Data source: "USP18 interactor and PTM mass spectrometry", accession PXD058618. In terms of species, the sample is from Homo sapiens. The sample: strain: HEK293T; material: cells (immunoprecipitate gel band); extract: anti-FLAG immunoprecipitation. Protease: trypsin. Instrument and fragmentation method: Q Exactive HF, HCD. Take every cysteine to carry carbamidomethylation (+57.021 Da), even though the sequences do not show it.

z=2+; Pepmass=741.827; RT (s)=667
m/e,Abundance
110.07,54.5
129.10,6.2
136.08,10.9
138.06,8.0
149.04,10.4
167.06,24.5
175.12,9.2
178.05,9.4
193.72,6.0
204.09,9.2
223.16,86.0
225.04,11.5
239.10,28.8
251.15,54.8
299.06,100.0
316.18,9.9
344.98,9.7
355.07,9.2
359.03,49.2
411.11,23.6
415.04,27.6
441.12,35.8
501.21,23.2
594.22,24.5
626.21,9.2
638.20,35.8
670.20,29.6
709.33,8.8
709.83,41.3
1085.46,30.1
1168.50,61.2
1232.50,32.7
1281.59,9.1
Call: HIM(ox)GQNVADYM(diox)R
Estimated probability: 40%
Neutral mass: 1481.639 Da
Fragment assignments: imm(H) 110.07, imm(Y) 136.08, y1 175.12, a2 223.16, b2 251.15, y3 501.21, precursor-CH4SO++ 709.83, y9 1085.46, y10-CH4SO 1168.50, y10 1232.50, y11-CH4SO 1281.59